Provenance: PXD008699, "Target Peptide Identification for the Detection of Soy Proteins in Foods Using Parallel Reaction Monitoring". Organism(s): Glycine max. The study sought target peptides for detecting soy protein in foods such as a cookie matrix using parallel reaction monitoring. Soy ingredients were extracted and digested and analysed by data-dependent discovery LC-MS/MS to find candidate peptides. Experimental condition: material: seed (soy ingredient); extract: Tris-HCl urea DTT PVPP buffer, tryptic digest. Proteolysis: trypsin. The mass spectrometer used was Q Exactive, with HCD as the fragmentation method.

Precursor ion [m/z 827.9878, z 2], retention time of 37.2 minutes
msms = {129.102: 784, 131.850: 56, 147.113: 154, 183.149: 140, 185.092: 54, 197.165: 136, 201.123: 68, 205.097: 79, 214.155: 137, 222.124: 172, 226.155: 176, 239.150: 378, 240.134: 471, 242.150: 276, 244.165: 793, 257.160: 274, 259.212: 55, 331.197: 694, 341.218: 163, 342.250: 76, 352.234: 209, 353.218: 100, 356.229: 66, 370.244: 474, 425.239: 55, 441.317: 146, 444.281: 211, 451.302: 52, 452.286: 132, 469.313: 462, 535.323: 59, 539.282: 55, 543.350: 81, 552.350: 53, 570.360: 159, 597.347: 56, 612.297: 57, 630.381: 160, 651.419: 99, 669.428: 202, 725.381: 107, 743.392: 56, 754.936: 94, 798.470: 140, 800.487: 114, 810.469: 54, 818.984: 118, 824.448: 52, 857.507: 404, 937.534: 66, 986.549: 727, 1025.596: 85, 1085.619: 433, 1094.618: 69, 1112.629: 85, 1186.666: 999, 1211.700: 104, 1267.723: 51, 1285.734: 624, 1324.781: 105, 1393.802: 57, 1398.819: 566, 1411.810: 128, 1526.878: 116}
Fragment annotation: 129.102 y1-H2O | 147.113 y1 | 185.092 internal SP | 201.123 internal VT | 214.155 internal QI-CO | 226.155 y2-H2O | 239.150 b2-H2O | 240.134 b2-NH3 | 242.150 internal QI | 244.165 y2 | 257.160 b2 | 331.197 y3 | 341.218 internal QIV | 342.250 a3 | 352.234 b3-H2O | 353.218 b3-NH3 | 370.244 b3 | 441.317 a4 | 444.281 y4 | 451.302 b4-H2O | 452.286 b4-NH3 | 469.313 b4 | 543.350 y5 | 552.350 b5-H2O | 570.360 b5 | 597.347 b12-H2O 2+ | 630.381 y6 | 651.419 b6-H2O | 669.428 b6 | 754.936 b15 2+ | 798.470 b7 | 800.487 y8 | 818.984 precursor-H2O 2+ | 857.507 y9 | 986.549 y10 | 1025.596 b10 | 1085.619 y11 | 1094.618 b11-H2O | 1112.629 b11 | 1186.666 y12 | 1211.700 b12 | 1267.723 y13-H2O | 1285.734 y13 | 1324.781 b13 | 1393.802 b14-H2O | 1398.819 y14 | 1411.810 b14 | 1526.878 y15
Ranked matches: {"KQIVTVEGGLSVISPK": "99%"}
Molecular formula: C74H131N19O23
Mass error: -3.3 ppm
Share of listed intensity explained: 91%
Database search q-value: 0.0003
Measured neutral mass: 1653.961 Da
Order taken from the database: G9-L10